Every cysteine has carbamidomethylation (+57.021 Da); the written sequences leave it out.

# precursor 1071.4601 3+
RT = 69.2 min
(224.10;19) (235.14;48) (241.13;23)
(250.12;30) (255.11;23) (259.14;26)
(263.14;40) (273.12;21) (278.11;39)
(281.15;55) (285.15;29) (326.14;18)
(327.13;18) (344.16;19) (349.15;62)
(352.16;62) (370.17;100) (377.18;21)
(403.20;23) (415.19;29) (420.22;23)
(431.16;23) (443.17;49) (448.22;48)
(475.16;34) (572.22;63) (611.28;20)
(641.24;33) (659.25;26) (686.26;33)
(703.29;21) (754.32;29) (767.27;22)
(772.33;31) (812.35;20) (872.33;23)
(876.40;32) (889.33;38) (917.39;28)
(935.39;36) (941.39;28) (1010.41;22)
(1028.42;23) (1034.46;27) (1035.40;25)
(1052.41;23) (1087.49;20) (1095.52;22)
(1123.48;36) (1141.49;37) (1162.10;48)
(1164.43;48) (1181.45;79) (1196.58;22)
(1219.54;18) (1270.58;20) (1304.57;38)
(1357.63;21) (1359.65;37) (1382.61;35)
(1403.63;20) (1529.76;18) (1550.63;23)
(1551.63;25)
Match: ANSAACQGEYEPGSQPSEEESLYVANYVY (0.90)
PTMs: only the fixed ones
Elemental formula: C138H198N34O53S
Monoisotopic mass: 3211.3564 Da
Precursor error: +0.6 ppm
Intensity explained: 47%
Backbone bonds with an ion: 9 of 28
Protein's organism: Phaeodactylum tricornutum
Precursor neutral mass: 3211.358 Da
Order not fixed by the main ion series: A1-S3, C6-Q7, G8-E9, P12-Q15, P16-Y27, V28-Y29
Assignments: 255.11 is b3-H2O; 263.14 is y2-H2O; 273.12 is b3; 281.15 is y2; 285.15 is internal VAN; 326.14 is b4-H2O; 327.13 is b4-NH3; 344.16 is b4; 349.15 is internal ANY; 370.17 is internal PGSQ; 377.18 is internal NYV; 415.19 is b5; 443.17 is internal PSEE; 448.22 is internal YVAN; 475.16 is internal CQGE; 572.22 is internal PSEEE; 659.25 is internal PSEEES; 686.26 is b7-NH3; 703.29 is b7; 872.33 is b9-NH3; 889.33 is b9; 1052.41 is b10; 1164.43 is b11-NH3; 1181.45 is b11; 1550.63 is b15; 1551.63 is b15 13C

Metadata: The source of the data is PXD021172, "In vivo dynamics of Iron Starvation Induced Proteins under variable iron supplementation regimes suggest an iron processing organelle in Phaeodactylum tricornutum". The sample was prepared from Phaeodactylum tricornutum. Peptides were generated by digestion with trypsin. Instrument used: Q Exactive Plus.